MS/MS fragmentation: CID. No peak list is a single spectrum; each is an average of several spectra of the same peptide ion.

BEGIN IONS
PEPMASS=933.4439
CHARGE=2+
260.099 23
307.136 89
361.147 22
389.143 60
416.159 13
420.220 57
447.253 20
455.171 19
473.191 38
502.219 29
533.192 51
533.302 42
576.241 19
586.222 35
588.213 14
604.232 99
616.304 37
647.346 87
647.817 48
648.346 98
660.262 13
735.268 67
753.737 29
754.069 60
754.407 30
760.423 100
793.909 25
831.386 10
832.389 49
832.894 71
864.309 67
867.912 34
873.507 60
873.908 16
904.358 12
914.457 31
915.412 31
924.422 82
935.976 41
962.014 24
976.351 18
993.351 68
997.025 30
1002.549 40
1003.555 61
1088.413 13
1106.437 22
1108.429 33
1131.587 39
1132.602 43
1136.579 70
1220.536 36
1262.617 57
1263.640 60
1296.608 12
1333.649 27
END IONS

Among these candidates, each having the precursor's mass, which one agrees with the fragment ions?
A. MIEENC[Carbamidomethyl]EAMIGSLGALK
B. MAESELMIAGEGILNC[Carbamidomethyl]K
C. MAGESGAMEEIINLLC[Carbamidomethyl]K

C, sequence MAGESGAMEEIINLLC[Carbamidomethyl]K. Per candidate, the matched b and y ions number 2 for A, 4 for B and 20 for C.

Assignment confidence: 0.99
Assignments: y6 760.423 | b7 604.232 | y2 307.136 | y5 647.346 | p-H2O²⁺ 924.422 | y15²⁺+i 832.894 | b10 993.351 | b8 735.268 | b9 864.309 | y7 873.507 | y10+i 1263.640 | b4 389.143 | y10 1262.617 | y3 420.220 | b6 533.192 | y15²⁺ 832.389 | y9+i 1132.602 | y4 533.302 | y8 1002.549 | y9 1131.587 | b7-H2O 586.222 | y16²⁺ 867.912 | y11 1333.649 | b3 260.099 | b11 1106.437 | a4 361.147 | a7 576.241 | b11-H2O 1088.413